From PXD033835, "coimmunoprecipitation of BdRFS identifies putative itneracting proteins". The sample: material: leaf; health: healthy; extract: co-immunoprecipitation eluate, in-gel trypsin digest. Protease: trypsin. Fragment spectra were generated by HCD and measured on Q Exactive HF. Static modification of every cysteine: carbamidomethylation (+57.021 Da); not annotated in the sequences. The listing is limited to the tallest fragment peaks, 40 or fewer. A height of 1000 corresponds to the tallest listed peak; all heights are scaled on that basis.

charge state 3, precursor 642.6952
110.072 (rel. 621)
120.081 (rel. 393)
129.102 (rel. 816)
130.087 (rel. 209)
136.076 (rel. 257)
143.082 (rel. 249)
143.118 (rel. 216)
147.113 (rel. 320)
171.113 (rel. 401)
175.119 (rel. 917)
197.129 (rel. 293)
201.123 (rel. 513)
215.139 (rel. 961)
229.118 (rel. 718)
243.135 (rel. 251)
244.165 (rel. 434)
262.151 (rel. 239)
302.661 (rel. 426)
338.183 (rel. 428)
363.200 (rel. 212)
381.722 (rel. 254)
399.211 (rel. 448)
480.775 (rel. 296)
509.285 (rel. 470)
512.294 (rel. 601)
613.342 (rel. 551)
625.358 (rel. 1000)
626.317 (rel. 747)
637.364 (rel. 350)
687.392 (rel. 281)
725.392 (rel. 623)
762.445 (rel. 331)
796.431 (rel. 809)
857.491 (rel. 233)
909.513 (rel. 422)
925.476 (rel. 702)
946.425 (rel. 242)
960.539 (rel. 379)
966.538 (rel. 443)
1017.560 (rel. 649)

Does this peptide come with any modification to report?
No reportable modification.

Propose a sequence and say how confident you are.
LRSPAAEALGPTHLLHSR, probability 99%

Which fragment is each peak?
110.07: imm(H) | 143.08: int AA | 143.12: int LG-CO | 171.11: int LG | 175.12: y1 | 262.15: y2 | 338.18: int LHS | 363.20: b7^2+ | 381.72: y6^2+ | 399.21: y3 | 480.78: y8^2+ | 509.29: y9^2+ | 512.29: y4 | 725.39: b7 | 762.45: y6 | 796.43: b8 | 909.51: b9 | 960.54: y8 | 966.54: b10 | 1017.56: y9

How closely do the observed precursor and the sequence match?
The error is +2.2 ppm relative to the theoretical m/z of 642.6938.

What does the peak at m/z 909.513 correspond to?
It is b9 at m/z 909.513: the first 9 residues (LRSPAAEAL), charge 1+.

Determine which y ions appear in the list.
y1, y2, y3, y4, y6, y8 and y9.

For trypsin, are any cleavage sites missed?
1 (after R2).